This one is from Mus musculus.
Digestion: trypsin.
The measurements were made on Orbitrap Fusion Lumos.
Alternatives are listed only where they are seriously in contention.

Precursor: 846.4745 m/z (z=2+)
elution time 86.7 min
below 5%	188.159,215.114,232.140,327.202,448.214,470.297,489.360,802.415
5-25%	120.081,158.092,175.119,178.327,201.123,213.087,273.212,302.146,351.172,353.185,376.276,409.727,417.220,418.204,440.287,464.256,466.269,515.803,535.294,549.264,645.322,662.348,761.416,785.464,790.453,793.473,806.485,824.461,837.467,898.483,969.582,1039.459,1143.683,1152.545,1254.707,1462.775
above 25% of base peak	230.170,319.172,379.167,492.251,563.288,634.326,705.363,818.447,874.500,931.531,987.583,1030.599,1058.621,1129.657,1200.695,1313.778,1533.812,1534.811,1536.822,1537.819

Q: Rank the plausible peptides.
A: [TMT6plex]-C[Methylthio]LAAALIVLTESGR
Assignment confidence: almost certain, 99%

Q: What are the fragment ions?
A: y1-NH3 (158.092), y1 (175.119), y2-NH3 (215.114), cleaved tag (230.170), y2 (232.140), y3-NH3 (302.146), y3 (319.172), internal-LAAA (327.202), a1 (351.172), b1 (379.167), y4 (448.214), a2 (464.256), b2 (492.251), a3 (535.294), y5 (549.264), b3 (563.288), b4 (634.326), y6-NH3 (645.322), y6 (662.348), b5 (705.363), y7 (761.416), a6 (790.453), b6 (818.447), precursor-H2O++ (837.467), y8 (874.500), b7 (931.531), y9-H2O (969.582), y9 (987.583), b8 (1030.599), y10 (1058.621), y11 (1129.657), b9 (1143.683), y12 (1200.695), y13 (1313.778)

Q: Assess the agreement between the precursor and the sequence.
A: A theoretical m/z of 846.4729 puts the error at +1.9 ppm.

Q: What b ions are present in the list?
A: b1, b2, b3, b4, b5, b6, b7, b8 and b9.

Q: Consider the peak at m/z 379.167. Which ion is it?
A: That peak, m/z 379.167, is b1: the first residue (C), charge 1+.